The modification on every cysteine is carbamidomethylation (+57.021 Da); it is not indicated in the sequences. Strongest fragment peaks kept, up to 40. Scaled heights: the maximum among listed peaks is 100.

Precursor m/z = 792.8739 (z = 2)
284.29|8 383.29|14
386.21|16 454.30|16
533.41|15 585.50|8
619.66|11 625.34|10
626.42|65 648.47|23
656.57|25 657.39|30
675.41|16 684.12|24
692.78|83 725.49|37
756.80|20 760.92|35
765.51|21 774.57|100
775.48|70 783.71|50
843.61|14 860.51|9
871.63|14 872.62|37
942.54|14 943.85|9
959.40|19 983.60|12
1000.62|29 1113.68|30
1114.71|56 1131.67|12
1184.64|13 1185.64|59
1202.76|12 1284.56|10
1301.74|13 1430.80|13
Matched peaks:
| m/z | ion |
|---|---|
| 284.29 | y2 |
| 626.42 | y6 |
| 725.49 | y7 |
| 872.62 | y8 |
| 1000.62 | y9 |
| 1114.71 | y10 |
| 1185.64 | y11 |
| 657.39 | y12^2 |
| 692.78 | y13^2 |
| 585.50 | b6 |
| 860.51 | b8 |
| 959.40 | b9 |
| 1131.67 | b11 |
| 1202.76 | b12 |
| 1301.74 | b13 |
| 1430.80 | b14 |
| 983.60 | y9-17 |
| 648.47 | y12-18^2 |
| 684.12 | y13-18^2 |
| 942.54 | b9-17 |
| 1113.68 | b11-18 |
| 1184.64 | b12-18 |
| 1284.56 | b13-17 |
| 383.29 | y3 or b4-17 |
| 454.30 | y4 or b5-17 |
| 783.71 | p-18^2 |
Ranking: {"AEAQANQM[Oxidation]VGDAVEK[Label:13C(6)15N(2)]": "99%"}
Modifications: oxidation on M8 and a heavy SILAC label on K15
Formula: C57[13C]6H105N17[15N]2O26S
Calculated mass: 1583.7341 Da
Error: -0.5 ppm
Explained intensity: 65%
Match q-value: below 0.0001
Measured neutral mass: 1583.733 Da

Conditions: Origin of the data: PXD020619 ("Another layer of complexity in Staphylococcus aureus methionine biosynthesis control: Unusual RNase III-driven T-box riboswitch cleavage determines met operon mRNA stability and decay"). The analysed material came from Staphylococcus aureus subsp. aureus str. Newman. For digestion, trypsin was used. Fragment m/z values are accurate only to about 0.5.